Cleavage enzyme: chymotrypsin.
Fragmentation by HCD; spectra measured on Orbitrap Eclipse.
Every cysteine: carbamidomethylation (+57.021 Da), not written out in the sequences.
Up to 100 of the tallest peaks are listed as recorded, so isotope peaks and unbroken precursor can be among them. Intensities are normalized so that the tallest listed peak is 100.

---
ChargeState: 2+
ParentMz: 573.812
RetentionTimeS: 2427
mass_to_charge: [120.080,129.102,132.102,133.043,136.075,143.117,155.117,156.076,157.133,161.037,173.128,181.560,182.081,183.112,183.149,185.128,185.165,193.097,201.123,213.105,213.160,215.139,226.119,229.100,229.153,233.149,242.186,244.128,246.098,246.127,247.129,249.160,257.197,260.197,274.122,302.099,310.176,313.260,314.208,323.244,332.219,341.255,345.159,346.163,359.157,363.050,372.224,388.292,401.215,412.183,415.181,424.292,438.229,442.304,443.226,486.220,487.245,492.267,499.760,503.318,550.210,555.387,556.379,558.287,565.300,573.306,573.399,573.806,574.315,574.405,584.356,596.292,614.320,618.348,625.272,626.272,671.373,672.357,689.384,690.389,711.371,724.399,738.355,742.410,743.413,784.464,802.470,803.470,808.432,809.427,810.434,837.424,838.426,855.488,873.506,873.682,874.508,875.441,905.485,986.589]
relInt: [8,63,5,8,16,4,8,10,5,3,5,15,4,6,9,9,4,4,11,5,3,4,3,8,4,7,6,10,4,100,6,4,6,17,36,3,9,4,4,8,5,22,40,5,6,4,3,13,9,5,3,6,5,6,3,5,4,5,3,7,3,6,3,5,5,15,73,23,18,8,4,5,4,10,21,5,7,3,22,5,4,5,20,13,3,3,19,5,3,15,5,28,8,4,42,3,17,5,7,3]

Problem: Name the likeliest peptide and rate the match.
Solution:
  CLALADDKKL (prob. 0.99)

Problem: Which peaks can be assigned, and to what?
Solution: y1 = 132.10, a1 = 133.04, y2-H2O = 242.19, a2 = 246.13, a2 isotope = 247.13, y2 = 260.20, b2 = 274.12, internal ADD = 302.10, b3 = 345.16, b3 isotope = 346.16, internal DDK = 359.16, internal DKK = 372.22, y3 = 388.29, internal LADD = 415.18, y4 = 503.32, precursor-NH3^2+ = 565.30, y5 = 618.35, y6-H2O = 671.37, y6-NH3 = 672.36, y6 = 689.38, y6 isotope = 690.39, y7-H2O = 784.46, y7 = 802.47, y7 isotope = 803.47, y8-H2O = 855.49, y8 = 873.51, y8 isotope = 874.51, y9 = 986.59

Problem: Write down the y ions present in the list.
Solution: y1, y2, y3, y4, y5, y6, y7, y8 and y9.

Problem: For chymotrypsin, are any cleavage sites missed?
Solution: 2, C-terminal to L2 and L4.

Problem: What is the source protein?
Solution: Core histone macro-H2A.1 (MACROH2A1, O75367), residues 294 to 303.